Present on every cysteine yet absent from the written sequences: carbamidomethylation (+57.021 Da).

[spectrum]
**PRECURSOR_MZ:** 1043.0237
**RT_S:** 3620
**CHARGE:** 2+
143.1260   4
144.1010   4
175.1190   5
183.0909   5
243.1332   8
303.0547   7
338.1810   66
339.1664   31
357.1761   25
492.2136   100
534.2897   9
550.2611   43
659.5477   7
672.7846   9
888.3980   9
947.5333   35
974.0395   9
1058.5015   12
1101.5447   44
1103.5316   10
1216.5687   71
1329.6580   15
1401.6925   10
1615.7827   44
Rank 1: ELNLGGTAIGTGINSHPDYR
Assignment confidence: confident, 99%
Modifications: none; Theoretical neutral mass: 2084.0287 Da; Precursor mass error: +2.0 ppm; Explained intensity: 57%; Cleavages seen: 10 of 19
Explained peaks:
ion	m/z
y_1	175.1190
b_2	243.1332
y_2	338.1810
b_3-18	339.1664
b_3	357.1761
y_4	550.2611
y_7	888.3980
y_9	1058.5015
y_11	1216.5687
y_12	1329.6580
y_16	1615.7827

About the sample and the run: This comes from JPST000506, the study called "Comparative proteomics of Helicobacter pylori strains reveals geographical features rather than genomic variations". Recorded for this sample: organism: Helicobacter pylori. Proteins were proteolysed with trypsin.